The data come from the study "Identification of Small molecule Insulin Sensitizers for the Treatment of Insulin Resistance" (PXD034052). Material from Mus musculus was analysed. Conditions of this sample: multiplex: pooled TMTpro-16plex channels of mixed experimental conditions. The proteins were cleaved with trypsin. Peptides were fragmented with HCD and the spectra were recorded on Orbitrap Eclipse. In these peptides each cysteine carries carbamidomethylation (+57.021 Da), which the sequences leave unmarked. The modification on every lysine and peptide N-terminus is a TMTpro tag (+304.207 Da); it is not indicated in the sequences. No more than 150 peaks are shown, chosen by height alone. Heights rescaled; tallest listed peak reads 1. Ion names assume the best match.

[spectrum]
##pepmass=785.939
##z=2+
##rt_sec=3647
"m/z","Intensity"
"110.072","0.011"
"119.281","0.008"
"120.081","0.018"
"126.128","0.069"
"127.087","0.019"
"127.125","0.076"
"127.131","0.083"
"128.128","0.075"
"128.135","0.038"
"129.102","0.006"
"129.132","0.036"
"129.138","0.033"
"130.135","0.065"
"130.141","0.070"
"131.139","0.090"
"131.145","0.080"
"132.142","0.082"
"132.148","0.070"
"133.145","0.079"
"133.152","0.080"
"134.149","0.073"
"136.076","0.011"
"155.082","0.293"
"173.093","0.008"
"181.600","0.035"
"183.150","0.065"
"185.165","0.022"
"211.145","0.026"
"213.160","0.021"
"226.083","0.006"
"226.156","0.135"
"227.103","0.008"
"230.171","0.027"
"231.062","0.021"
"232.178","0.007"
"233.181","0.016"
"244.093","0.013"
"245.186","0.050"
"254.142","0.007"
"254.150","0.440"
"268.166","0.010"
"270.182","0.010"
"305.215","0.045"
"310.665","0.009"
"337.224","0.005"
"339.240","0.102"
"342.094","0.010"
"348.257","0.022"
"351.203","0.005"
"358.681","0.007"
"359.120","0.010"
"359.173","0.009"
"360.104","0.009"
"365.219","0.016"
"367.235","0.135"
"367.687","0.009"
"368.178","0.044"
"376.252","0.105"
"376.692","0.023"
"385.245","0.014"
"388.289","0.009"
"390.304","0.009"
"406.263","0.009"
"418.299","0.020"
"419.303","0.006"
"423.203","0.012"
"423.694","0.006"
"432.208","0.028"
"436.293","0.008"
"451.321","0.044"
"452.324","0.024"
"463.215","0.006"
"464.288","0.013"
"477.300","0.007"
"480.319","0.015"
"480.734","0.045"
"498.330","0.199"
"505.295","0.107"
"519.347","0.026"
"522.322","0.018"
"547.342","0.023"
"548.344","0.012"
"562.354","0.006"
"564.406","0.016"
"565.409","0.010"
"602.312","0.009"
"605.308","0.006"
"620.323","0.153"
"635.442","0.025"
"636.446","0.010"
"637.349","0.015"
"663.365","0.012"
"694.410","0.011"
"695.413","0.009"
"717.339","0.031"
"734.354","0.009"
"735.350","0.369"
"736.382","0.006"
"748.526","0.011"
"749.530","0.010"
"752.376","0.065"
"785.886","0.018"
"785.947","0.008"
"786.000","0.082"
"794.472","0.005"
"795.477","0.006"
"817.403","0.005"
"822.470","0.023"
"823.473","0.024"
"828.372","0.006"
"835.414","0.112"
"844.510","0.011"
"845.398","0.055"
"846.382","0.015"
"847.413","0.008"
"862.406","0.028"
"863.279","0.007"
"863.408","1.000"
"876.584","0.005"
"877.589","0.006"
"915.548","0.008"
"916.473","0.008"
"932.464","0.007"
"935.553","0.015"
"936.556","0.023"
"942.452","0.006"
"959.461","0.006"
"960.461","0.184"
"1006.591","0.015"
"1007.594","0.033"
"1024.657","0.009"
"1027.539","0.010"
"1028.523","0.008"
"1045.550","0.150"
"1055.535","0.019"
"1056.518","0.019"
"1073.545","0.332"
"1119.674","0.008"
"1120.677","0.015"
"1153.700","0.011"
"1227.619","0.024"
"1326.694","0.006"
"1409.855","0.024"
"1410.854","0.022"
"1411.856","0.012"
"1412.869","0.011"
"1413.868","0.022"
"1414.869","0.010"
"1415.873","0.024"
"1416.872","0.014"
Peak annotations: y2 +LL (245.186), y5 +PGV (498.330), b1 +A (376.252), b2 +E (505.295), b3 +D (620.323), b4 +D (735.350), b5 +Q (863.408), b6 +P (960.461), b7 +L (1073.545), b9 +PG (1227.619), b10 +V (1326.694), b3-H2O (602.312), b4-H2O (717.339), b5-H2O (845.398), b5-NH3 (846.382), b6-H2O (942.452), b7-H2O (1055.535), b7-NH3 (1056.518), a1 (348.257), a2 (477.300), a5 (835.414), a6 (932.464), a7 (1045.550), internal PG-CO (127.087), internal PG (155.082), internal PL-CO (183.150), internal VL-CO (185.165), internal PL (211.145), internal VL (213.160), internal DD (231.062), internal DQ (244.093), internal PGV (254.150), internal LPG (268.166), internal GVL (270.182), internal EDD-H2O (342.094), internal DDQ (359.120), internal EDD (360.104), internal PLPG (365.219), internal LPGV (367.235), internal PLPGV (464.288), tag ion (305.215), reporter (126.128), reporter (127.125), reporter (127.131), reporter (128.128), reporter (128.135), reporter (129.132), reporter (129.138), reporter (130.135), reporter (130.141), reporter (131.139), reporter (131.145), reporter (132.142), reporter (132.148), reporter (133.145), reporter (133.152), reporter (134.149)
Best hit: AEDDQPLPGVLL [almost certain, 99%]
Modifications: only the fixed ones
Chemical formula: C64[13C]7H116N14[15N]2O23
Matched intensity: 76%
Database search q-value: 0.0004
Protein's organism: Mus musculus
Neutral mass: 1569.863 Da
Peptide ends: one end was not made by the enzyme